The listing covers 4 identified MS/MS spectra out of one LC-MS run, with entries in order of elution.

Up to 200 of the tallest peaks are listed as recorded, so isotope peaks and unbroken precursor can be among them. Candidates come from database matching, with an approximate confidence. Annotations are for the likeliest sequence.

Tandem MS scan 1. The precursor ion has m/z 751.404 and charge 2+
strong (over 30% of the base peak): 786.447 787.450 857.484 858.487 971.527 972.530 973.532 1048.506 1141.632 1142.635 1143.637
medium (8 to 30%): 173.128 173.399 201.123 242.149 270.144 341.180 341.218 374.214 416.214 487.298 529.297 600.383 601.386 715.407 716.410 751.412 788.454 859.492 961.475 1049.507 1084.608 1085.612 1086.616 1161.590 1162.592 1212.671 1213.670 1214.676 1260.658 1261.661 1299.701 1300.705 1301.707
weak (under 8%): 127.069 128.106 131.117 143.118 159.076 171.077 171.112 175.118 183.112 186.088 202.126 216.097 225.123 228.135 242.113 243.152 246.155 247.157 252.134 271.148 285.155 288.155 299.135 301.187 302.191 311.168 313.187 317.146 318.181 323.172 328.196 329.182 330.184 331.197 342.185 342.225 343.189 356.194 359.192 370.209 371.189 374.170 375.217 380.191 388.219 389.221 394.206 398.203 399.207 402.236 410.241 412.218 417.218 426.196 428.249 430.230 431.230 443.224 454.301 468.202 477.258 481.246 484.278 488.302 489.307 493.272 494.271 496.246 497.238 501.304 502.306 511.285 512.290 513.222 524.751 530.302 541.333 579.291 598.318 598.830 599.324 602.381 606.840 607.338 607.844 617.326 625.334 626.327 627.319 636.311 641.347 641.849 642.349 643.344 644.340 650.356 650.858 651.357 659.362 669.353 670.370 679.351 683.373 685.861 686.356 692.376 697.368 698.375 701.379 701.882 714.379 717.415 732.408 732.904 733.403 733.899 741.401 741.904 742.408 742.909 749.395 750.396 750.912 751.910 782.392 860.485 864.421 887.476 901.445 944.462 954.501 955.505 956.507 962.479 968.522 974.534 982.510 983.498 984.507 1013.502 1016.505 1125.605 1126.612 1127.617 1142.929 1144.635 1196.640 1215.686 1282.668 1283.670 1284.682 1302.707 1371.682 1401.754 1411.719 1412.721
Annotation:
  318.181 y3
  579.291 y6
  636.311 y7
  749.395 y8
  864.421 y9
  961.475 y10
  1048.506 y11
  1161.590 y12
  1260.658 y13
  242.149 b2
  341.218 b3
  454.301 b4
  541.333 b5
  1371.682 y14-NH3
  685.861 y14-H2O++
  225.123 b2-NH3
  243.152 b2 isotope
  342.225 b3 isotope
  686.356 y14-H2O++ isotope
  750.396 y8 isotope
  962.479 y10 isotope
  1049.507 y11 isotope
  1162.592 y12 isotope
  1261.661 y13 isotope
Candidates:
1) IQVISPDIGGGFGNK (0.99)
Probably mixed in: VTSAGINAADLLQAR (2+), giving y1 175.118, b2 201.123, y2 246.155, b3 288.155, b4 359.192, y3 374.214, b5 416.214, y4 487.298, b6 529.297, y5 600.383, b7 643.344, b8 714.379, y6 715.407, y7 786.447, y8 857.484, y9 971.527, y10 1084.608, b12 1126.612, y11 1141.632, y12 1212.671, y13 1299.701

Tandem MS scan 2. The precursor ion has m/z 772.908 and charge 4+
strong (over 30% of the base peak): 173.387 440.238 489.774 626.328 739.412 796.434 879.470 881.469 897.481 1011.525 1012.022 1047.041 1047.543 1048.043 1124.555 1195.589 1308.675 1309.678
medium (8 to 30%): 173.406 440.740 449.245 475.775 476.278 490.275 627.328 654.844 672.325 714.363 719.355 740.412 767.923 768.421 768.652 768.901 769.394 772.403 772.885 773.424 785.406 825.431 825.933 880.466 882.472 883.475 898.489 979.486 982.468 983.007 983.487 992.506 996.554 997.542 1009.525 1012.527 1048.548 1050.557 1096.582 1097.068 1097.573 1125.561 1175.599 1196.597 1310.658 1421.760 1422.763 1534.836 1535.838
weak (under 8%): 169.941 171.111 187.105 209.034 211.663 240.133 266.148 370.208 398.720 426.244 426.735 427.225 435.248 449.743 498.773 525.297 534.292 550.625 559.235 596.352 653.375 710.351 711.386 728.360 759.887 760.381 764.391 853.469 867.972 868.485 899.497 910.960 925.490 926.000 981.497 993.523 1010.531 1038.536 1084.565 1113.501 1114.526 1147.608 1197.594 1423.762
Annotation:
  596.352 y6
  653.375 y7
  881.469 y9
  1009.525 y10
  1124.555 y11
  1195.589 y12
  1308.675 y13
  654.844 y13++
  1421.760 y14
  711.386 y14++
  1534.836 y15
  767.923 y15++
  867.972 y17++
  925.490 y18++
  983.007 y19++
  1011.525 y20++
  1047.041 y21++
  1096.582 y22++
  1175.599 y24++
  626.328 b6
  739.412 b7
  370.208 b7++
  796.434 b8
  398.720 b8++
  897.481 b9
  449.245 b9++
  996.554 b10
  498.773 b10++
  534.292 b11++
  728.360 b15++
  981.497 b30+++
  992.506 y10-NH3
  1038.536 y21-NH3++
  879.470 b9-H2O
  440.238 b9-H2O++
  489.774 b10-H2O++
  1050.557 b11-NH3
  525.297 b11-H2O++
  719.355 b15-H2O++
  825.431 b17-H2O++
  825.933 b17-NH3++
  768.652 parent-NH3++++
  440.740 b9-H2O++ isotope
  449.743 b9++ isotope
  490.275 b10-H2O++ isotope
  627.328 b6 isotope
  740.412 b7 isotope
  768.421 y15++ isotope
  768.901 parent-NH3++++ isotope
  880.466 b9-H2O isotope
  882.472 y9 isotope
  883.475 y9 2nd isotope
  898.489 b9 isotope
  899.497 b9 2nd isotope
  926.000 y18++ isotope
  1010.531 y10 isotope
  1012.022 y20++ isotope
  1012.527 y20++ 2nd isotope
  1047.543 y21++ isotope
  1048.043 y21++ 2nd isotope
  1048.548 y21++ 3rd isotope
  1125.561 y11 isotope
  1196.597 y12 isotope
  1197.594 y12 2nd isotope
  1309.678 y13 isotope
  1422.763 y14 isotope
  1423.762 y14 2nd isotope
  1535.838 y15 isotope
Candidates:
1) TRPDGVLGTVAGDDTVLILADQPMGGAHLAK (0.99)

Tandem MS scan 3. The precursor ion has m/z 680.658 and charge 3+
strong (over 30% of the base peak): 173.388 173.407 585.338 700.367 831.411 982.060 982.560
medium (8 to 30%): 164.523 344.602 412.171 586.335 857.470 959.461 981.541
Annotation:
  585.338 y5
  700.367 y6
  831.411 y7
  959.461 y8
Candidates:
1) MVTC(+57.02)LAYELQMDPAELR (0.90)

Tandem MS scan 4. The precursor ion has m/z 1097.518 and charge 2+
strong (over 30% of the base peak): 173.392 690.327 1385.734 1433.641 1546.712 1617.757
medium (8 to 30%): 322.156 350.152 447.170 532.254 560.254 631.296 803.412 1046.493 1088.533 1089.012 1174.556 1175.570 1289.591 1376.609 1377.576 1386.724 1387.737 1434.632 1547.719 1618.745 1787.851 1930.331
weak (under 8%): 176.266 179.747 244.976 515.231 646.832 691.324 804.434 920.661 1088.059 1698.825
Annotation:
  690.327 y6
  803.412 y7
  1046.493 y9
  1174.556 y11
  1289.591 y12
  1376.609 y13
  1433.641 y14
  1546.712 y15
  1617.757 y16
  1787.851 y18
  447.170 b4-NH3
  560.254 b5-NH3
  631.296 b6-NH3
  1088.533 parent-H2O++
  1089.012 parent-NH3++
  691.324 y6 isotope
  1547.719 y15 isotope
Candidates:
1) QFMGLALGSDGANELPAMTDR (0.99)

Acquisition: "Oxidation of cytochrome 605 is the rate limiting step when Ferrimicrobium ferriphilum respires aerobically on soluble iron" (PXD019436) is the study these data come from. Taxon: Ferrimicrobium acidiphilum DSM 19497. Conditions of this sample: run type: fraction series; strain: DSM 19497; material: cells; fraction: basic reverse phase fraction 11. Proteins were subjected to digestion with trypsin. Instrument used: Orbitrap Fusion. Fragmentation used: HCD.